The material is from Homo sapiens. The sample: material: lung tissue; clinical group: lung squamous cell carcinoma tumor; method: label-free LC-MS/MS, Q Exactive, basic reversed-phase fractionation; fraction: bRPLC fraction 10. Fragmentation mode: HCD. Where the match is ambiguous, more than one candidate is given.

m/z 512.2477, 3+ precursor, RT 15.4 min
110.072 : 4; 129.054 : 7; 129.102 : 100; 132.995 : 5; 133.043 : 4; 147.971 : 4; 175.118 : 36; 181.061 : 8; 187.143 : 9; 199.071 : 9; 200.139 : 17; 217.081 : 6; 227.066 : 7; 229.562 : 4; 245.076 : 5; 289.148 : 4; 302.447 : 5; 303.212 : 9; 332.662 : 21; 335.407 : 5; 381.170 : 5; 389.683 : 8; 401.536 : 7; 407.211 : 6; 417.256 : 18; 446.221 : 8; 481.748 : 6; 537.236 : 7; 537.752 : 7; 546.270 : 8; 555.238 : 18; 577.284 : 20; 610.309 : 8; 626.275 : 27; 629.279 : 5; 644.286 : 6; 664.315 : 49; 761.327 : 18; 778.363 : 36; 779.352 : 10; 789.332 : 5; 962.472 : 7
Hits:
* EDAKEALNSC[Carbamidomethyl]NKR	0.99
Modifications: carbamidomethylation on C10 | Molecular formula: C60H103N21O24S | Mass error: +0.5 ppm | Matched intensity: 65% | Bond coverage: 11 of 12 | Protein match: Nucleolin (NCL, P19338) | Observed mass: 1533.721 Da | Order not shown by the fragments: E1-D2
Fragment annotation:
y(1) +R 175.118
y(2) +K 303.212
y(3) +N 417.256
y(4) +C[Carbamidomethyl] 577.284
y(4)(2+) 289.148
y(5) +S 664.315
y(5)(2+) 332.662
y(6) +N 778.363
y(6)(2+) 389.683
y(7)(2+) +L 446.221
y(8) +A 962.472
y(8)(2+) 481.748
y(9)(2+) +E 546.270
y(10)(2+) +K 610.309
y(10)(3+) 407.211
b(2) +ED 245.076
b(6) 644.286
y(6)-NH3 761.327
y(6)-NH3(2+) 381.170
y(9)-NH3(2+) 537.752
b(2)-H2O 227.066
b(5)-H2O 555.238
b(6)-H2O 626.275
a(2) 217.081
int(AK) 200.139
immonium C(cam) 133.043